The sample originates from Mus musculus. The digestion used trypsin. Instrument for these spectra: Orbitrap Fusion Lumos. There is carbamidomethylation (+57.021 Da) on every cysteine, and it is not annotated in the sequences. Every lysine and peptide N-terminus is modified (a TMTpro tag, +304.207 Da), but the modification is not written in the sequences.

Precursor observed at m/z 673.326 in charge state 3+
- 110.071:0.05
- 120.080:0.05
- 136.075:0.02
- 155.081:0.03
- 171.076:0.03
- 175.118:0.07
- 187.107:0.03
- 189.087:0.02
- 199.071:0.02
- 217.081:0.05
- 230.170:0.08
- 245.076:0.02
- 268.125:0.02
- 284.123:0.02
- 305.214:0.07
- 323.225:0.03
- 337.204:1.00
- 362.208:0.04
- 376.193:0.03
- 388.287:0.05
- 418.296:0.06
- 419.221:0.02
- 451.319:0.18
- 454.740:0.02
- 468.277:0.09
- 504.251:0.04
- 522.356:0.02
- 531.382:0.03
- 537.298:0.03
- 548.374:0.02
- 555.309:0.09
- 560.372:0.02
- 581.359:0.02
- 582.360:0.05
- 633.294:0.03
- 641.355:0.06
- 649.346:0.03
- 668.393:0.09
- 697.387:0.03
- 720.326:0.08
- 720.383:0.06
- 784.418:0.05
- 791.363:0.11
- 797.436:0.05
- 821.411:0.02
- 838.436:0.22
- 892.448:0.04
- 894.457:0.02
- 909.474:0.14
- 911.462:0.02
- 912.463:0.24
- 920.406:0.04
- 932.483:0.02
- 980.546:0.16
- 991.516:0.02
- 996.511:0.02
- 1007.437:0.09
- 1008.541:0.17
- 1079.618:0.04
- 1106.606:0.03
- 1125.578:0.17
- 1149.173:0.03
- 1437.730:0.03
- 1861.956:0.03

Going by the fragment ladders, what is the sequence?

With m/z 673.326 and charge 3+, the precursor has a neutral mass of 2016.956 Da.

y series, C-terminal residue first, counted from water plus a proton (19.018):
y1 175.118: +156.100 = R
y3 376.193: +201.075 = perhaps N + S (order unknown)
y4 504.251: +128.058 = Q
y5 633.294: +129.043 = E
y6 720.326: +87.032 = S
y7 791.363: +71.037 = A
y8 920.406: +129.043 = E
y9 1007.437: +87.031 = S
Step from the last y ion to MH+: 1010.53 = a gap, left open

The b ions, taken from the N-terminus, build up from a proton (1.007):
b1 468.277: +467.270 = Y with the terminal +304.21
b2 555.309: +87.032 = S
b3 668.393: +113.084 = L/I
b4 797.436: +129.043 = E
b5 912.463: +115.027 = D

Joining the ladders at b 912.463 and y 1007.437: 99.07 = V

So far the sequence reads YSLEDVSEASEQ<gap 201.075>R, with masses in place of the unread parts. Leu and Ile weigh the same, so both are written L.

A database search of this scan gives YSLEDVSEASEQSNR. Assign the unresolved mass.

201.075 = SN (calculated 201.075)
Peptide mass: 2016.956 Da (calculated).

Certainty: firm
Explained peaks:
- 136.075: imm(Y)
- 175.118: y1
- 305.214: cleaved tag
- 376.193: y3
- 468.277: b1
- 504.251: y4
- 537.298: b2-H2O
- 555.309: b2
- 633.294: y5
- 668.393: b3
- 720.326: y6
- 791.363: y7
- 797.436: b4
- 894.457: b5-H2O
- 912.463: b5
- 920.406: y8
- 1007.437: y9
Probably mixed in: RFDDAVVQSDMK/3 at m/z 673.70, with y1 451.319, y2 582.360, y3 697.387, y4 784.418, b4 838.436, b5 909.474, b6 1008.541, b10 1437.730